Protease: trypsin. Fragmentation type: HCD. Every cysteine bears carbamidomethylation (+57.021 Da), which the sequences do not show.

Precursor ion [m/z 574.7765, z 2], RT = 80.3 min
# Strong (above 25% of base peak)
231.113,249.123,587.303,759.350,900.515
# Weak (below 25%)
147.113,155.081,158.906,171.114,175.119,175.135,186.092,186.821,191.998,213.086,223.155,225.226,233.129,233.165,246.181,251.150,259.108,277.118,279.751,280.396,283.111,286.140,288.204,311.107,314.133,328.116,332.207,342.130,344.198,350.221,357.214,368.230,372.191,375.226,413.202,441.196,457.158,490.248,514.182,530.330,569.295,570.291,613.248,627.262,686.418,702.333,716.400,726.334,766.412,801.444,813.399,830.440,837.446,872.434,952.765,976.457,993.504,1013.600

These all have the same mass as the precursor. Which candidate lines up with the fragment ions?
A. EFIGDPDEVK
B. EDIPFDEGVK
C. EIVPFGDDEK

(A)
Matched b and y fragment ions: 9 for A, 2 for B and 1 for C.

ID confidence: confident, 99%
Peaks accounted for:
mz,ion
147.113,y1
171.114,IG internal
213.086,DP internal
246.181,y2
249.123,a2
259.108,b2-H2O
277.118,b2
286.140,IGD internal
328.116,DPD internal
342.130,PDE internal
357.214,y3-H2O
372.191,b3-H2O
375.226,y3
441.196,PDEV internal
457.158,DPDE internal
490.248,y4
569.295,y5-H2O
587.303,y5
702.333,y6
759.350,y7
872.434,y8